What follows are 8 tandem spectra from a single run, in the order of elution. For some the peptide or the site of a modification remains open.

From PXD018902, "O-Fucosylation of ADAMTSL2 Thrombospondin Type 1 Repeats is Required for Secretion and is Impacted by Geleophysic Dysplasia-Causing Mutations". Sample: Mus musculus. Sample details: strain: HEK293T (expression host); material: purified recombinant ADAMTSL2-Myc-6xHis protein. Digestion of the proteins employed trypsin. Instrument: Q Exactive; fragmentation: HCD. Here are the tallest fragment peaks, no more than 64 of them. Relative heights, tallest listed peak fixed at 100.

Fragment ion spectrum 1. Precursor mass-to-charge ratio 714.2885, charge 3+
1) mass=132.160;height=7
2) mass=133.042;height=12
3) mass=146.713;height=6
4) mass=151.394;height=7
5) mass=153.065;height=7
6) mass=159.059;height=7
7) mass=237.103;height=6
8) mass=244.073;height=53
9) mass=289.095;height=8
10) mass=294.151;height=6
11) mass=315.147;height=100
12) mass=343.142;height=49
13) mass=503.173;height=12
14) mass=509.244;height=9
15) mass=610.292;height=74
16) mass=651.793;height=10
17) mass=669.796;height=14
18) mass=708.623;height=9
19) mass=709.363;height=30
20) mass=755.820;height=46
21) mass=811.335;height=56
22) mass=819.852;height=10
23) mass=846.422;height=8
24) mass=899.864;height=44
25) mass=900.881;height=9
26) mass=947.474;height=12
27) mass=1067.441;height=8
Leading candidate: [Delta:H(2)C(2)]-C[Carbamidomethyl]GVC[Carbamidomethyl]QGDGSSC[Carbamidomethyl]THVTGNYR
How sure: high
Mods: an acetaldehyde adduct on the N-terminus, carbamidomethylation on C1, carbamidomethylation on C4 and carbamidomethylation on C11; Error: -3.9 ppm; Taxon: Mus musculus
Matched peaks:
1) mass=132.160;height=7 unknown
2) mass=133.042;height=12 imm. C(cam)
3) mass=146.713;height=6 unknown
4) mass=151.394;height=7 unknown
5) mass=153.065;height=7 unknown
6) mass=159.059;height=7 a1+
7) mass=237.103;height=6 unknown
8) mass=244.073;height=53 b2+
9) mass=289.095;height=8 int. C[Carbamidomethyl]Q
10) mass=294.151;height=6 unknown
11) mass=315.147;height=100 a3+
12) mass=343.142;height=49 b3+
13) mass=503.173;height=12 b4+
14) mass=509.244;height=9 y4+
15) mass=610.292;height=74 y5+
16) mass=651.793;height=10 unknown
17) mass=669.796;height=14 y12++
18) mass=708.623;height=9 parent-NH3+++
19) mass=709.363;height=30 y6+
20) mass=755.820;height=46 y14++
21) mass=811.335;height=56 y15-NH3++
22) mass=819.852;height=10 y15++
23) mass=846.422;height=8 y7+
24) mass=899.864;height=44 y16++
25) mass=900.881;height=9 unknown
26) mass=947.474;height=12 y8+
27) mass=1067.441;height=8 unknown

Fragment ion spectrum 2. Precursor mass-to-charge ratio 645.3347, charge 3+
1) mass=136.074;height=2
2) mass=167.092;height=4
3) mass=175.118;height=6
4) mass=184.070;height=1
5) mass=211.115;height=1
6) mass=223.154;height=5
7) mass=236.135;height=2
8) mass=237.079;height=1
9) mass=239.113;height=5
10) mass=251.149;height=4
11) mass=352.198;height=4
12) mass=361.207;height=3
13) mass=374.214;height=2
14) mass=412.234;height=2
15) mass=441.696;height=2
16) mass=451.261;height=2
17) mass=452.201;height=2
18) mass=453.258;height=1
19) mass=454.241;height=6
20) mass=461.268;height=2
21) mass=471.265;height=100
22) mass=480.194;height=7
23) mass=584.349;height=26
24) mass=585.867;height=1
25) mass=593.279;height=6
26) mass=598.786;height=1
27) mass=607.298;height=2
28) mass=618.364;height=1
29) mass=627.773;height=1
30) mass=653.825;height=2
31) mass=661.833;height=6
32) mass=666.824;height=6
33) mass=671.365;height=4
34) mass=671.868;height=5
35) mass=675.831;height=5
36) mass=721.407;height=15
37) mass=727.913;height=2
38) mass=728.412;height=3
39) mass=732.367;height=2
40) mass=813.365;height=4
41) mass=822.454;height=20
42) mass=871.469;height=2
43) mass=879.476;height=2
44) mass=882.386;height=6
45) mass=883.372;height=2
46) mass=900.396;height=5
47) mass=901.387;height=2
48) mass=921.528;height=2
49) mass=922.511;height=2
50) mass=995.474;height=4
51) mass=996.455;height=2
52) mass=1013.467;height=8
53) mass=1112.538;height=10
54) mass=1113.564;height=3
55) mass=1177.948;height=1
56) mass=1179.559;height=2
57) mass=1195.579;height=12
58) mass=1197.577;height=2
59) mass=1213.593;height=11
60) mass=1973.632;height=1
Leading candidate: [Carbamidomethyl]-GNNHLGYSLVTHIPAGAR
How sure: low
Next best: GNNH[Carbamidomethyl]LGYSLVTHIPAGAR [very low]
Positional isomers that this scan does not fully resolve.
Matched peaks (best match):
1) mass=136.074;height=2 imm. Y
2) mass=167.092;height=4 unknown
3) mass=175.118;height=6 y1+
4) mass=184.070;height=1 unknown
5) mass=211.115;height=1 unknown
6) mass=223.154;height=5 int. HL-CO
7) mass=236.135;height=2 y5++
8) mass=237.079;height=1 unknown
9) mass=239.113;height=5 int. TH
10) mass=251.149;height=4 int. HL
11) mass=352.198;height=4 int. THI
12) mass=361.207;height=3 y7++
13) mass=374.214;height=2 y4+
14) mass=412.234;height=2 unknown
15) mass=441.696;height=2 b8-H2O++
16) mass=451.261;height=2 unknown
17) mass=452.201;height=2 a4+
18) mass=453.258;height=1 unknown
19) mass=454.241;height=6 y5-NH3+
20) mass=461.268;height=2 y9++
21) mass=471.265;height=100 y5+
22) mass=480.194;height=7 b4+
23) mass=584.349;height=26 y6+
24) mass=585.867;height=1 unknown
25) mass=593.279;height=6 b5+
26) mass=598.786;height=1 b11-NH3++
27) mass=607.298;height=2 b11++
28) mass=618.364;height=1 unknown
29) mass=627.773;height=1 unknown
30) mass=653.825;height=2 unknown
31) mass=661.833;height=6 unknown
32) mass=666.824;height=6 b12-H2O++
33) mass=671.365;height=4 y13++
34) mass=671.868;height=5 y13++ isotope
35) mass=675.831;height=5 b12++
36) mass=721.407;height=15 y7+
37) mass=727.913;height=2 y14++
38) mass=728.412;height=3 y14++ isotope
39) mass=732.367;height=2 b13++
40) mass=813.365;height=4 b7+
41) mass=822.454;height=20 y8+
42) mass=871.469;height=2 unknown
43) mass=879.476;height=2 unknown
44) mass=882.386;height=6 b8-H2O+
45) mass=883.372;height=2 b8-NH3+
46) mass=900.396;height=5 b8+
47) mass=901.387;height=2 unknown
48) mass=921.528;height=2 y9+
49) mass=922.511;height=2 unknown
50) mass=995.474;height=4 b9-H2O+
51) mass=996.455;height=2 b9-NH3+
52) mass=1013.467;height=8 b9+
53) mass=1112.538;height=10 b10+
54) mass=1113.564;height=3 unknown
55) mass=1177.948;height=1 unknown
56) mass=1179.559;height=2 unknown
57) mass=1195.579;height=12 b11-H2O+
58) mass=1197.577;height=2 unknown
59) mass=1213.593;height=11 b11+
60) mass=1973.632;height=1 unknown

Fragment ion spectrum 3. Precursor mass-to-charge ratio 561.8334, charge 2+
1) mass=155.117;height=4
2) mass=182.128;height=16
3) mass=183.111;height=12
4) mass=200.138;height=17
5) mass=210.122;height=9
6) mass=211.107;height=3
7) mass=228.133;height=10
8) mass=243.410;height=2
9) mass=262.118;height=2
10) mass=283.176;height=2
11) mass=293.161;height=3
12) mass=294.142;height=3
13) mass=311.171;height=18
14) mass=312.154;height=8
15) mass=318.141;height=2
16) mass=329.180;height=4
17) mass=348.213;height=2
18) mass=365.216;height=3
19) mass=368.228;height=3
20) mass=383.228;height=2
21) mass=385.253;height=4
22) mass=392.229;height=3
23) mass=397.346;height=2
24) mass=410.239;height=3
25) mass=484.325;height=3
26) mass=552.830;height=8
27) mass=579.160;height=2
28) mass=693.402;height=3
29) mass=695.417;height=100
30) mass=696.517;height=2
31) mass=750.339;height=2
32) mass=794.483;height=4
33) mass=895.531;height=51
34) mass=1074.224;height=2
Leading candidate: LNTGILNKHL
How sure: very low
Matched peaks:
1) mass=155.117;height=4 unknown
2) mass=182.128;height=16 unknown
3) mass=183.111;height=12 unknown
4) mass=200.138;height=17 a2+
5) mass=210.122;height=9 b2-H2O+
6) mass=211.107;height=3 b2-NH3+
7) mass=228.133;height=10 b2+
8) mass=243.410;height=2 unknown
9) mass=262.118;height=2 unknown
10) mass=283.176;height=2 unknown
11) mass=293.161;height=3 unknown
12) mass=294.142;height=3 unknown
13) mass=311.171;height=18 b3-H2O+
14) mass=312.154;height=8 b3-NH3+
15) mass=318.141;height=2 unknown
16) mass=329.180;height=4 b3+
17) mass=348.213;height=2 unknown
18) mass=365.216;height=3 unknown
19) mass=368.228;height=3 unknown
20) mass=383.228;height=2 unknown
21) mass=385.253;height=4 unknown
22) mass=392.229;height=3 unknown
23) mass=397.346;height=2 unknown
24) mass=410.239;height=3 unknown
25) mass=484.325;height=3 unknown
26) mass=552.830;height=8 parent-H2O++
27) mass=579.160;height=2 unknown
28) mass=693.402;height=3 unknown
29) mass=695.417;height=100 unknown
30) mass=696.517;height=2 unknown
31) mass=750.339;height=2 unknown
32) mass=794.483;height=4 y7+
33) mass=895.531;height=51 y8+
34) mass=1074.224;height=2 unknown

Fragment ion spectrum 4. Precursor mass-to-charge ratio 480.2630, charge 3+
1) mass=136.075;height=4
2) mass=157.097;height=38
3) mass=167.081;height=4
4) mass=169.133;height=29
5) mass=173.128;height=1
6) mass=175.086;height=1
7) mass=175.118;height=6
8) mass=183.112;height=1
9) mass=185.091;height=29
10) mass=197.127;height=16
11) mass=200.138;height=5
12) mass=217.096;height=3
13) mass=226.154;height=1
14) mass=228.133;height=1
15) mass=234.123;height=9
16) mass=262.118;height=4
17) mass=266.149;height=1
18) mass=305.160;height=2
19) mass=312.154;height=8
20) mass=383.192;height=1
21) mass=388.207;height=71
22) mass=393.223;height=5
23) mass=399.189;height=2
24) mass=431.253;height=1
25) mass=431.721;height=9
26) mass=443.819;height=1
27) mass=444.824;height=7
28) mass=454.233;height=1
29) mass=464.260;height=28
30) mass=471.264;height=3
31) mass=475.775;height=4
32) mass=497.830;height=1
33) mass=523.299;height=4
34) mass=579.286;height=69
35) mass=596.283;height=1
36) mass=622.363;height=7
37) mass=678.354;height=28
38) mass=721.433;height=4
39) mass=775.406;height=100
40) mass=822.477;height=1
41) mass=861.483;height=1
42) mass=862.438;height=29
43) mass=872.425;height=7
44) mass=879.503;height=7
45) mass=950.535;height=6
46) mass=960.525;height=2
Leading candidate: NFNIAGTVVK[Carbamidomethyl]YR
How sure: low
Matched peaks:
1) mass=136.075;height=4 imm. Y
2) mass=157.097;height=38 unknown
3) mass=167.081;height=4 unknown
4) mass=169.133;height=29 unknown
5) mass=173.128;height=1 unknown
6) mass=175.086;height=1 unknown
7) mass=175.118;height=6 y1+
8) mass=183.112;height=1 unknown
9) mass=185.091;height=29 unknown
10) mass=197.127;height=16 unknown
11) mass=200.138;height=5 unknown
12) mass=217.096;height=3 unknown
13) mass=226.154;height=1 unknown
14) mass=228.133;height=1 unknown
15) mass=234.123;height=9 a2+
16) mass=262.118;height=4 b2+
17) mass=266.149;height=1 unknown
18) mass=305.160;height=2 unknown
19) mass=312.154;height=8 unknown
20) mass=383.192;height=1 unknown
21) mass=388.207;height=71 unknown
22) mass=393.223;height=5 y10+++
23) mass=399.189;height=2 unknown
24) mass=431.253;height=1 y7-H2O++
25) mass=431.721;height=9 unknown
26) mass=443.819;height=1 unknown
27) mass=444.824;height=7 unknown
28) mass=454.233;height=1 unknown
29) mass=464.260;height=28 unknown
30) mass=471.264;height=3 unknown
31) mass=475.775;height=4 y8++
32) mass=497.830;height=1 unknown
33) mass=523.299;height=4 y3+
34) mass=579.286;height=69 unknown
35) mass=596.283;height=1 unknown
36) mass=622.363;height=7 y4+
37) mass=678.354;height=28 unknown
38) mass=721.433;height=4 y5+
39) mass=775.406;height=100 unknown
40) mass=822.477;height=1 y6+
41) mass=861.483;height=1 y7-H2O+
42) mass=862.438;height=29 unknown
43) mass=872.425;height=7 unknown
44) mass=879.503;height=7 y7+
45) mass=950.535;height=6 y8+
46) mass=960.525;height=2 unknown

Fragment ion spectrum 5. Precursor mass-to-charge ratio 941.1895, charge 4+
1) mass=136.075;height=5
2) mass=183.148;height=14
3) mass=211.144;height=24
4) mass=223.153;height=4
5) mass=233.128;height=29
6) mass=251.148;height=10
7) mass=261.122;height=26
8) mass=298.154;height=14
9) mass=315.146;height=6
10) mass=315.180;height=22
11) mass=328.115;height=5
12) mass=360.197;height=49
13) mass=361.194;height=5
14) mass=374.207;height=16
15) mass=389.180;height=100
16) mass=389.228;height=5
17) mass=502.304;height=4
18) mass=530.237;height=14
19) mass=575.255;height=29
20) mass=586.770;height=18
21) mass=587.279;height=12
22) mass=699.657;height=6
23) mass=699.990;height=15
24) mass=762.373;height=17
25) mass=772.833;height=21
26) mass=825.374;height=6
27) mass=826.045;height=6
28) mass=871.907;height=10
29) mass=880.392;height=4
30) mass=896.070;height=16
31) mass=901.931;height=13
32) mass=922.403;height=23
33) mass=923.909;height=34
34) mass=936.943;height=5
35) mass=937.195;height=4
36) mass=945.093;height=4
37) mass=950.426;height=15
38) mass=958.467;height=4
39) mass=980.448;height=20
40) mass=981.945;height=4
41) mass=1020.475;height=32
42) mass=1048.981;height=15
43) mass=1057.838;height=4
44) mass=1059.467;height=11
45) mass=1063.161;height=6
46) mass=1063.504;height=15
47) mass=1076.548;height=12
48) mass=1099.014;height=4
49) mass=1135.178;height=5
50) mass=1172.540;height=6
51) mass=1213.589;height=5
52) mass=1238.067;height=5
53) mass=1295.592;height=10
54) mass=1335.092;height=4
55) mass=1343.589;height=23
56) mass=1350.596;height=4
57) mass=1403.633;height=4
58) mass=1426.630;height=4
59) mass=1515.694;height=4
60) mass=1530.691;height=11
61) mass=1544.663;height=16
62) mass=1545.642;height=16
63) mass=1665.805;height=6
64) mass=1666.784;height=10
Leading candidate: [Delta:H(2)C(2)]-AYQWKPLYPDDYVHISSKPC[Carbamidomethyl]DLHC[Carbamidomethyl]STVDGQR
How sure: high
Mods: an acetaldehyde adduct on the N-terminus, carbamidomethylation on C20 and carbamidomethylation on C24; Error: -3.0 ppm; Taxon: Mus musculus
Matched peaks:
1) mass=136.075;height=5 imm. Y
2) mass=183.148;height=14 int. PL-CO
3) mass=211.144;height=24 int. PL
4) mass=223.153;height=4 int. HI-CO
5) mass=233.128;height=29 a2+
6) mass=251.148;height=10 int. HI
7) mass=261.122;height=26 b2+
8) mass=298.154;height=14 unknown
9) mass=315.146;height=6 int. QW
10) mass=315.180;height=22 int. WK
11) mass=328.115;height=5 int. PDD
12) mass=360.197;height=49 y3+
13) mass=361.194;height=5 a3+
14) mass=374.207;height=16 int. PLY
15) mass=389.180;height=100 b3+
16) mass=389.228;height=5 unknown
17) mass=502.304;height=4 int. KPLY
18) mass=530.237;height=14 y9++
19) mass=575.255;height=29 b4+
20) mass=586.770;height=18 y10++
21) mass=587.279;height=12 unknown
22) mass=699.657;height=6 y18+++
23) mass=699.990;height=15 unknown
24) mass=762.373;height=17 y7+
25) mass=772.833;height=21 y13++
26) mass=825.374;height=6 y21+++
27) mass=826.045;height=6 unknown
28) mass=871.907;height=10 unknown
29) mass=880.392;height=4 y15++
30) mass=896.070;height=16 y23+++
31) mass=901.931;height=13 b14++
32) mass=922.403;height=23 y8+
33) mass=923.909;height=34 y16++
34) mass=936.943;height=5 parent-NH3++++
35) mass=937.195;height=4 parent-NH3++++ isotope
36) mass=945.093;height=4 unknown
37) mass=950.426;height=15 y24+++
38) mass=958.467;height=4 b15++
39) mass=980.448;height=20 y17++
40) mass=981.945;height=4 unknown
41) mass=1020.475;height=32 y26+++
42) mass=1048.981;height=15 y18++
43) mass=1057.838;height=4 unknown
44) mass=1059.467;height=11 y9+
45) mass=1063.161;height=6 y27+++
46) mass=1063.504;height=15 b26+++
47) mass=1076.548;height=12 b8+
48) mass=1099.014;height=4 unknown
49) mass=1135.178;height=5 unknown
50) mass=1172.540;height=6 y10+
51) mass=1213.589;height=5 unknown
52) mass=1238.067;height=5 unknown
53) mass=1295.592;height=10 b21++
54) mass=1335.092;height=4 y23-NH3++
55) mass=1343.589;height=23 y23++
56) mass=1350.596;height=4 unknown
57) mass=1403.633;height=4 unknown
58) mass=1426.630;height=4 unknown
59) mass=1515.694;height=4 unknown
60) mass=1530.691;height=11 unknown
61) mass=1544.663;height=16 y13+
62) mass=1545.642;height=16 unknown
63) mass=1665.805;height=6 b13+
64) mass=1666.784;height=10 unknown

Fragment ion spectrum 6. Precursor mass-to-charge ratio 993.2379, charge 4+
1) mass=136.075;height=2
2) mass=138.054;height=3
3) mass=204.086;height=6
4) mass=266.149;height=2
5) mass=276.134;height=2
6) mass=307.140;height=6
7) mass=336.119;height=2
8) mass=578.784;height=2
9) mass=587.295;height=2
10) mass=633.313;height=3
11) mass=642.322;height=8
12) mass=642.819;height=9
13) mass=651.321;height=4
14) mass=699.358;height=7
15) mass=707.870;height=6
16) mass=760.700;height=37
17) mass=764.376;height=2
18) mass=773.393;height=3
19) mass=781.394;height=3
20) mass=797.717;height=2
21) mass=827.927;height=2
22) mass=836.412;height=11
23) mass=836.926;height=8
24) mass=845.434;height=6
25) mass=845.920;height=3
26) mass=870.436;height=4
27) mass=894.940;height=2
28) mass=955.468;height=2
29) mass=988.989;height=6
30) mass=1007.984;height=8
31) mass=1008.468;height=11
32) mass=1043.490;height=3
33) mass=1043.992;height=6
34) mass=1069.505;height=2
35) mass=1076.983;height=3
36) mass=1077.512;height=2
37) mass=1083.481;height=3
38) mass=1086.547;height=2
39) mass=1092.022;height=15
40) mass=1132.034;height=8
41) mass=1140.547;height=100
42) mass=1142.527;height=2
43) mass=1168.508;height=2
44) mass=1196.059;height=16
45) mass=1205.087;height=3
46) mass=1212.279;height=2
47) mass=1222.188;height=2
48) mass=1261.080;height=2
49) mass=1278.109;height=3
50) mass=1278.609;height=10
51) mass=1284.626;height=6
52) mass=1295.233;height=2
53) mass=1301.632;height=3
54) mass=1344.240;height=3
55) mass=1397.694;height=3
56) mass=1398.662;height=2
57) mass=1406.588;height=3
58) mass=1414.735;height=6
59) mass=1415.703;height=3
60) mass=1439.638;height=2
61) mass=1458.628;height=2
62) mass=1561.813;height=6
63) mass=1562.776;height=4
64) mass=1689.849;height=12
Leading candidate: QTSSERLGLNSQLFQPPAPEVELGPSRGQESNEVC[Carbamidomethyl]K picked at isotope +1
How sure: high
Mods: carbamidomethylation on C35; Taxon: Mus musculus
Matched peaks:
1) mass=136.075;height=2 unknown
2) mass=138.054;height=3 unknown
3) mass=204.086;height=6 unknown
4) mass=266.149;height=2 int. PPA
5) mass=276.134;height=2 int. FQ
6) mass=307.140;height=6 y2+
7) mass=336.119;height=2 unknown
8) mass=578.784;height=2 b11-NH3++
9) mass=587.295;height=2 b11++
10) mass=633.313;height=3 unknown
11) mass=642.322;height=8 b12-H2O++
12) mass=642.819;height=9 b12-NH3++
13) mass=651.321;height=4 b12++
14) mass=699.358;height=7 b13-NH3++
15) mass=707.870;height=6 b13++
16) mass=760.700;height=37 y21+++
17) mass=764.376;height=2 unknown
18) mass=773.393;height=3 unknown
19) mass=781.394;height=3 b14++
20) mass=797.717;height=2 unknown
21) mass=827.927;height=2 unknown
22) mass=836.412;height=11 b15-H2O++
23) mass=836.926;height=8 b15-NH3++
24) mass=845.434;height=6 b15++
25) mass=845.920;height=3 unknown
26) mass=870.436;height=4 unknown
27) mass=894.940;height=2 y16++
28) mass=955.468;height=2 b9-NH3+
29) mass=988.989;height=6 unknown
30) mass=1007.984;height=8 y18++
31) mass=1008.468;height=11 unknown
32) mass=1043.490;height=3 y19++
33) mass=1043.992;height=6 y19++ isotope
34) mass=1069.505;height=2 unknown
35) mass=1076.983;height=3 unknown
36) mass=1077.512;height=2 unknown
37) mass=1083.481;height=3 unknown
38) mass=1086.547;height=2 b10+
39) mass=1092.022;height=15 y20++
40) mass=1132.034;height=8 y21-NH3++
41) mass=1140.547;height=100 y21++
42) mass=1142.527;height=2 unknown
43) mass=1168.508;height=2 unknown
44) mass=1196.059;height=16 y22-NH3++
45) mass=1205.087;height=3 b22++
46) mass=1212.279;height=2 unknown
47) mass=1222.188;height=2 unknown
48) mass=1261.080;height=2 unknown
49) mass=1278.109;height=3 y23++
50) mass=1278.609;height=10 y23++ isotope
51) mass=1284.626;height=6 b12-NH3+
52) mass=1295.233;height=2 unknown
53) mass=1301.632;height=3 b12+
54) mass=1344.240;height=3 unknown
55) mass=1397.694;height=3 b13-NH3+
56) mass=1398.662;height=2 y25++
57) mass=1406.588;height=3 unknown
58) mass=1414.735;height=6 b13+
59) mass=1415.703;height=3 unknown
60) mass=1439.638;height=2 unknown
61) mass=1458.628;height=2 unknown
62) mass=1561.813;height=6 b14+
63) mass=1562.776;height=4 unknown
64) mass=1689.849;height=12 b15+

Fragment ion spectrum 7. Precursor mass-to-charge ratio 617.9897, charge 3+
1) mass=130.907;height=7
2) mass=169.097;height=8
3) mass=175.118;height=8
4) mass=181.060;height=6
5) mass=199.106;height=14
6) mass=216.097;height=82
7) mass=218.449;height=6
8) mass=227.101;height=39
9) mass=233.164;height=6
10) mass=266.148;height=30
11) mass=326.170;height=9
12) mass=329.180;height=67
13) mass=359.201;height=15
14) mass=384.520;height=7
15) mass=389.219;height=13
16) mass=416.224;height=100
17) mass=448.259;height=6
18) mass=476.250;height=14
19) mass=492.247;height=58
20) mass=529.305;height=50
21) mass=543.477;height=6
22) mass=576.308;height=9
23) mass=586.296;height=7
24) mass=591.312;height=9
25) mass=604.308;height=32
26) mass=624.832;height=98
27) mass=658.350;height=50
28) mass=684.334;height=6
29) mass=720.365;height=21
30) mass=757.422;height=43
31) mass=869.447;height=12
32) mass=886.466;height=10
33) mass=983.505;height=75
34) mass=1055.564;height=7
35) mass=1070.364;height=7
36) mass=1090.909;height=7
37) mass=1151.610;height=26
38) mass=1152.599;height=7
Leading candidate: SQLFQPPAPEVELGPSR
How sure: very high
Mods: none; Error: -2.9 ppm; Taxon: Mus musculus
Matched peaks:
1) mass=130.907;height=7 unknown
2) mass=169.097;height=8 int. PA
3) mass=175.118;height=8 y1+
4) mass=181.060;height=6 unknown
5) mass=199.106;height=14 int. PE-CO
6) mass=216.097;height=82 b2+
7) mass=218.449;height=6 unknown
8) mass=227.101;height=39 int. PE
9) mass=233.164;height=6 unknown
10) mass=266.148;height=30 int. PPA
11) mass=326.170;height=9 int. PEV
12) mass=329.180;height=67 b3+
13) mass=359.201;height=15 y3+
14) mass=384.520;height=7 unknown
15) mass=389.219;height=13 int. QLF
16) mass=416.224;height=100 y4+
17) mass=448.259;height=6 unknown
18) mass=476.250;height=14 b4+
19) mass=492.247;height=58 int. PPAPE
20) mass=529.305;height=50 y5+
21) mass=543.477;height=6 unknown
22) mass=576.308;height=9 y11++
23) mass=586.296;height=7 b5-H2O+
24) mass=591.312;height=9 int. PPAPEV
25) mass=604.308;height=32 b5+
26) mass=624.832;height=98 y12++
27) mass=658.350;height=50 y6+
28) mass=684.334;height=6 b6-NH3+
29) mass=720.365;height=21 unknown
30) mass=757.422;height=43 y7+
31) mass=869.447;height=12 b8+
32) mass=886.466;height=10 y8+
33) mass=983.505;height=75 y9+
34) mass=1055.564;height=7 unknown
35) mass=1070.364;height=7 unknown
36) mass=1090.909;height=7 unknown
37) mass=1151.610;height=26 y11+
38) mass=1152.599;height=7 unknown

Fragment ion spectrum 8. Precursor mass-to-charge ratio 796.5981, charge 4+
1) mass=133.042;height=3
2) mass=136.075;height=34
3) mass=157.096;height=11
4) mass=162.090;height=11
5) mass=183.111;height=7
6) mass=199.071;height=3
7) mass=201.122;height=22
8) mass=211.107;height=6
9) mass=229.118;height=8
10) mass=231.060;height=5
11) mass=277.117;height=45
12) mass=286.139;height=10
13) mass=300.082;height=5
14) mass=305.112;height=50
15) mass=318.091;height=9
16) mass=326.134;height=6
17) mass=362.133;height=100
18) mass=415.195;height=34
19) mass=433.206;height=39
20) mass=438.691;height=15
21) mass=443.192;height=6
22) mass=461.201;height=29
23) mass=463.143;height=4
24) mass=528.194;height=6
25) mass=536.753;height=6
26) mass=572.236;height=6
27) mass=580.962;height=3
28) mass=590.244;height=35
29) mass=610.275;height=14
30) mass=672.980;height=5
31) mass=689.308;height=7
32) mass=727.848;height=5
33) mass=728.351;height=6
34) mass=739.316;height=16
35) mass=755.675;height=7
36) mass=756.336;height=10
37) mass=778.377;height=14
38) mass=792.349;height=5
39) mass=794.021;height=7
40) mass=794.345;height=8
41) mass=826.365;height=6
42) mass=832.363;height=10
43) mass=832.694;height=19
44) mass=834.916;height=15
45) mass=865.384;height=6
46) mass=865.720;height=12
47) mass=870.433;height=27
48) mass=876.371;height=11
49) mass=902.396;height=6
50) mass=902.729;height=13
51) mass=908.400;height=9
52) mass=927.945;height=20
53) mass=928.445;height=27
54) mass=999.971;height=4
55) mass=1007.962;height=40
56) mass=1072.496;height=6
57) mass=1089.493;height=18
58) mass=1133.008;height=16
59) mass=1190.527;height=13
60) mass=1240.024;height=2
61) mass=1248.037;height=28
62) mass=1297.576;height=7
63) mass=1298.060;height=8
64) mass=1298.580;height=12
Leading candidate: [Delta:H(2)C(2)]-YDGVEVDDSYC[Carbamidomethyl]DALTRPEPVHEFC[Carbamidomethyl]AGR
How sure: high
Mods: an acetaldehyde adduct on the N-terminus, carbamidomethylation on C11 and carbamidomethylation on C24; Error: -2.4 ppm; Taxon: Mus musculus
Matched peaks:
1) mass=133.042;height=3 imm. C(cam)
2) mass=136.075;height=34 imm. Y
3) mass=157.096;height=11 int. GV
4) mass=162.090;height=11 a1+
5) mass=183.111;height=7 unknown
6) mass=199.071;height=3 unknown
7) mass=201.122;height=22 int. VE-CO
8) mass=211.107;height=6 int. VE-H2O
9) mass=229.118;height=8 int. VE
10) mass=231.060;height=5 int. DD
11) mass=277.117;height=45 a2+
12) mass=286.139;height=10 int. GVE
13) mass=300.082;height=5 int. DDS-H2O
14) mass=305.112;height=50 b2+
15) mass=318.091;height=9 int. DDS
16) mass=326.134;height=6 unknown
17) mass=362.133;height=100 b3+
18) mass=415.195;height=34 unknown
19) mass=433.206;height=39 a4+
20) mass=438.691;height=15 y7++
21) mass=443.192;height=6 b4-H2O+
22) mass=461.201;height=29 b4+
23) mass=463.143;height=4 unknown
24) mass=528.194;height=6 unknown
25) mass=536.753;height=6 y9++
26) mass=572.236;height=6 b5-H2O+
27) mass=580.962;height=3 unknown
28) mass=590.244;height=35 b5+
29) mass=610.275;height=14 y5+
30) mass=672.980;height=5 unknown
31) mass=689.308;height=7 b6+
32) mass=727.848;height=5 y12++
33) mass=728.351;height=6 y12++ isotope
34) mass=739.316;height=16 y6+
35) mass=755.675;height=7 y19+++
36) mass=756.336;height=10 unknown
37) mass=778.377;height=14 y13++
38) mass=792.349;height=5 parent-NH3++++
39) mass=794.021;height=7 y20+++
40) mass=794.345;height=8 unknown
41) mass=826.365;height=6 unknown
42) mass=832.363;height=10 y21+++
43) mass=832.694;height=19 y21+++ isotope
44) mass=834.916;height=15 y14++
45) mass=865.384;height=6 y22+++
46) mass=865.720;height=12 y22+++ isotope
47) mass=870.433;height=27 y15++
48) mass=876.371;height=11 y7+
49) mass=902.396;height=6 unknown
50) mass=902.729;height=13 unknown
51) mass=908.400;height=9 y23+++
52) mass=927.945;height=20 y16++
53) mass=928.445;height=27 y16++ isotope
54) mass=999.971;height=4 unknown
55) mass=1007.962;height=40 y17++
56) mass=1072.496;height=6 y9+
57) mass=1089.493;height=18 y18++
58) mass=1133.008;height=16 y19++
59) mass=1190.527;height=13 y20++
60) mass=1240.024;height=2 unknown
61) mass=1248.037;height=28 y21++
62) mass=1297.576;height=7 y22++
63) mass=1298.060;height=8 unknown
64) mass=1298.580;height=12 y11+